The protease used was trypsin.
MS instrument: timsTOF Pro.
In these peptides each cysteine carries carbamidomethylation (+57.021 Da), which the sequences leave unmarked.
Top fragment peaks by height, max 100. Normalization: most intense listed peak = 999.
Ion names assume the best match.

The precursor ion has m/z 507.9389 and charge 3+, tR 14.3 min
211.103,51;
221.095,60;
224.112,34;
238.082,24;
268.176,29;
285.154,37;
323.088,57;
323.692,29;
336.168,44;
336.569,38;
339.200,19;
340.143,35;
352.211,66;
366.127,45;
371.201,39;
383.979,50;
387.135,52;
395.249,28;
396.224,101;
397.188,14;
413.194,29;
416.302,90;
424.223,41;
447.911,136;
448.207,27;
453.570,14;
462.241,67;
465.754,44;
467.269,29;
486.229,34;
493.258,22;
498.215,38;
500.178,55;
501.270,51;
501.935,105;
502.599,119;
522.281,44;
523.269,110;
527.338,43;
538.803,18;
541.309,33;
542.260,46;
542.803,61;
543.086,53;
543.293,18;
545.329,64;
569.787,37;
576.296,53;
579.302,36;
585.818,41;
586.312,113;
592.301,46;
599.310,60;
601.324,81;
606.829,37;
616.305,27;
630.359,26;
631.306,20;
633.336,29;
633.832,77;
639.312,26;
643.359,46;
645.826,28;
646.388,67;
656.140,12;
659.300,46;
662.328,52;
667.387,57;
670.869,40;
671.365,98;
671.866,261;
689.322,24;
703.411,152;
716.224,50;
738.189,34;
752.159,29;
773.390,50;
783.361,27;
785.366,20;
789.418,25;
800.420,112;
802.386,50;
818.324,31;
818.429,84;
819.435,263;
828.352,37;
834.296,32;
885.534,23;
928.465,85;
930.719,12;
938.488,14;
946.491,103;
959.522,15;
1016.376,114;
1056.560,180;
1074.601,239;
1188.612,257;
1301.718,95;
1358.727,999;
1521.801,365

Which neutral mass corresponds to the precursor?
1520.795 Da. Working: subtract the proton mass 1.00728 from the m/z, then multiply by 3.

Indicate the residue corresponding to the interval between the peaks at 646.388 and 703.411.
Spacing 57.023 -> glycine (G), residue mass 57.021.

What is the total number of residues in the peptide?
The peptide is 13 residues long.

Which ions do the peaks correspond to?
y3: 416.30
y5: 646.39
y5++: 323.69
y6: 703.41
y6++: 352.21
y7: 818.43
y8: 946.49
y9: 1074.60
y10: 1188.61
y11: 1301.72
y12: 1358.73
b2: 221.10
y4-H2O: 527.34
y7-H2O: 800.42
y9-H2O: 1056.56
y10-H2O++: 585.82
y10-NH3++: 586.31
y12-H2O++: 670.87
y12-NH3++: 671.37
b7-NH3: 802.39
precursor-H2O+++: 501.94
precursor: 1521.80
int. GLN: 285.15
int. NKQ: 371.20
int. NKQD: 486.23

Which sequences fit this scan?
YGLNKQDGTELRK (very high, 99%)

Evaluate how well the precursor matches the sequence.
The deviation from the calculated m/z of 507.9388 is +0.1 ppm.

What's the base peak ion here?
The signal at m/z 1358.727 is annotated y12: the last 12 residues (GLNKQDGTELRK), charge 1+.

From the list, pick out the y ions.
y3, y5, y6, y7, y8, y9, y10, y11 and y12.